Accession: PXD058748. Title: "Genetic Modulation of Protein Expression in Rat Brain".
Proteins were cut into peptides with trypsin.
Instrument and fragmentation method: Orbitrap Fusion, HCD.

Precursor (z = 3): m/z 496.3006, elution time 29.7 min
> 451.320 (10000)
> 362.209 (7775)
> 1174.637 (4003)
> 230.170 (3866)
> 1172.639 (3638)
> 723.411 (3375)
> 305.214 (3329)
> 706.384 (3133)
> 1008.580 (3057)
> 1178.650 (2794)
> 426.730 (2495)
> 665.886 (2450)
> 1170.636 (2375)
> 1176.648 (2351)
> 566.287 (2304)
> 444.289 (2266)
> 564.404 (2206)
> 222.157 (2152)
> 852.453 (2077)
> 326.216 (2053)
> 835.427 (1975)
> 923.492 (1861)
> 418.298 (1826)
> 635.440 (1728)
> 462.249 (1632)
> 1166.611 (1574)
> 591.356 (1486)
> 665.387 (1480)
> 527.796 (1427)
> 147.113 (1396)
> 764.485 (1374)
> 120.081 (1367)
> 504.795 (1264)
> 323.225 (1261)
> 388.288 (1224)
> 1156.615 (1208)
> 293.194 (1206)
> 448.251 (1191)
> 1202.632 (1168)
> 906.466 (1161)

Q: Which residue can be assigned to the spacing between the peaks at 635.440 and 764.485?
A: Subtraction gives 129.045, which matches the residue mass of glutamate (E) (129.043).

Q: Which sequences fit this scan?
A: [+304.2071]-RFDEAIK[+304.2071] (98%)

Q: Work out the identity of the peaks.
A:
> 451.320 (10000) [y1]
> 362.209 (7775) [b3 2+]
> 1174.637 (4003) [none]
> 230.170 (3866) [none]
> 1172.639 (3638) [none]
> 723.411 (3375) [b3]
> 305.214 (3329) [intact tag]
> 706.384 (3133) [b3-NH3]
> 1008.580 (3057) [none]
> 1178.650 (2794) [none]
> 426.730 (2495) [b4 2+]
> 665.886 (2450) [none]
> 1170.636 (2375) [none]
> 1176.648 (2351) [none]
> 566.287 (2304) [none]
> 444.289 (2266) [none]
> 564.404 (2206) [y2]
> 222.157 (2152) [none]
> 852.453 (2077) [b4]
> 326.216 (2053) [none]
> 835.427 (1975) [b4-NH3]
> 923.492 (1861) [b5]
> 418.298 (1826) [none]
> 635.440 (1728) [y3]
> 462.249 (1632) [b5 2+]
> 1166.611 (1574) [none]
> 591.356 (1486) [b2-NH3]
> 665.387 (1480) [none]
> 527.796 (1427) [none]
> 147.113 (1396) [none]
> 764.485 (1374) [y4]
> 120.081 (1367) [immonium F]
> 504.795 (1264) [none]
> 323.225 (1261) [none]
> 388.288 (1224) [none]
> 1156.615 (1208) [none]
> 293.194 (1206) [none]
> 448.251 (1191) [none]
> 1202.632 (1168) [none]
> 906.466 (1161) [b5-NH3]

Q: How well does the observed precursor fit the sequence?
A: -0.1 ppm, based on a calculated m/z of 496.3006.

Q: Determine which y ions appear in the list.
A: y1, y2, y3 and y4.

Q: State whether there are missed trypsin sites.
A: Yes, 1: after R1.

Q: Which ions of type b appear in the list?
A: b3, b4 and b5.